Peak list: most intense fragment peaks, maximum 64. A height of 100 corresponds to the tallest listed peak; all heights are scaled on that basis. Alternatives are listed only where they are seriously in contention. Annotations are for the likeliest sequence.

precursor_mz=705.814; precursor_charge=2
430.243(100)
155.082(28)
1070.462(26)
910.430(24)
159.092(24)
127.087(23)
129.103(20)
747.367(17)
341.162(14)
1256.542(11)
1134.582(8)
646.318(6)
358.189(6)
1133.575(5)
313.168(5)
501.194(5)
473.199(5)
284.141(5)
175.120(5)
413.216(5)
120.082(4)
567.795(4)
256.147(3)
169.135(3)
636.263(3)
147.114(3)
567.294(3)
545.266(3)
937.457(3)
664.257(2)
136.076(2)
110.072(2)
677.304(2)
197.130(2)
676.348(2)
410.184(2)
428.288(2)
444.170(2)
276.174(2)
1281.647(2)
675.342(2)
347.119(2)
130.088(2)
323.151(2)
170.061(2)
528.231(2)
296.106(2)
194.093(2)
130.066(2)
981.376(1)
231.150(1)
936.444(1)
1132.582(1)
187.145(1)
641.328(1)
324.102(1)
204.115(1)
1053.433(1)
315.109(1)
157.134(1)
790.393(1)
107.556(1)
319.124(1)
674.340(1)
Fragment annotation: y4 430.24; b2 155.08; y9 1070.46; y8 910.43; imm(W) 159.09; a2 127.09; y7 747.37; b3 341.16; y10 1256.54; y6 646.32; a3 313.17; b4 501.19; a4 473.20; int PW 284.14; y1 175.12; y4-NH3 413.22; int PW-CO 256.15; a5 636.26; y5 545.27; b5 664.26; imm(Y) 136.08; y11++ 677.30; int PWC(+57.02) 444.17; int WC(+57.02) 347.12; b3-H2O 323.15; int C(+57.02)Y-CO 296.11; b8 981.38; int C(+57.02)Y 324.10; y9-NH3 1053.43; int WC(+57.02)-CO 319.12
Proposed peptide: GPWC(+57.02)YTTDPGTR (very high, 99%)
Formula: C61H87N17O20S; Calculated mass: 1409.6034 Da; Backbone bonds with an ion: 9 of 11; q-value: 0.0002; Measured neutral mass: 1409.613 Da; Residues whose order the peaks leave open: P9-T11

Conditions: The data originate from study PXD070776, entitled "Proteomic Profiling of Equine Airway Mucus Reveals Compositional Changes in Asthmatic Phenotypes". Organism of origin: Equus caballus. Experimental condition: material: airway mucus from bronchoalveolar lavage fluid; extract: Alcian Blue precipitated mucus pellet, FASP tryptic digest. The proteins were cleaved with trypsin. Instrument used: Q Exactive HF. Fragmentation used: HCD.